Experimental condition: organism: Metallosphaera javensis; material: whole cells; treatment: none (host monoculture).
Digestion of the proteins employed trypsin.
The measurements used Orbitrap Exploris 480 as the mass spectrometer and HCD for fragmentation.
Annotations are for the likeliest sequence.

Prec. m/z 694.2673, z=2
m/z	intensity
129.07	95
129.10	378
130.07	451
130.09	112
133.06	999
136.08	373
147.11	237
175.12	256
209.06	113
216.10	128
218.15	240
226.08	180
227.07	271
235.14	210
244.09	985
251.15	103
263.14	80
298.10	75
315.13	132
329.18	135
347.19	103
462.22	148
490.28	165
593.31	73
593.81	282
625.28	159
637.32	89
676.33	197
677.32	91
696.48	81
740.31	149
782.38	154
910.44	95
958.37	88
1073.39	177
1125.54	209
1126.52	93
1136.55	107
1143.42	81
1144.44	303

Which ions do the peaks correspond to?
| m/z | ion |
|---|---|
| 244.09 | b2 |
| 129.10 | y1-H2O |
| 136.08 | Imm-Y |
| 1144.44 | y9 |
| 227.07 | b2-NH3 |
| 218.15 | y2 |
| 147.11 | y1 |
| 226.08 | b2-H2O |
| 1073.39 | y8 |
| 625.28 | y5 |
| 740.31 | y6 |
| 462.22 | y4 |
| 329.18 | y3-H2O |
| 315.13 | b3 |
| 216.10 | a2 |
| 130.09 | y1-NH3 |
| 347.19 | y3 |
| 958.37 | y7 |
| 298.10 | b3-NH3 |

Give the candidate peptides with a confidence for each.
DQADW[+31.9898]DYDEAK
Confidence: fairly high
Alternative assignments: none

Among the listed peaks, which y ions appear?
y1, y2, y3, y4, y5, y6, y7, y8 and y9.

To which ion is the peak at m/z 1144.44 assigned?
At m/z 1144.44: y9, corresponding to the last 9 residues (ADWDYDEAK), charge 1+.

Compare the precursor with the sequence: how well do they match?
With a calculated m/z of 694.2679, the error comes to -0.8 ppm.

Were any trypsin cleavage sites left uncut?
It has none.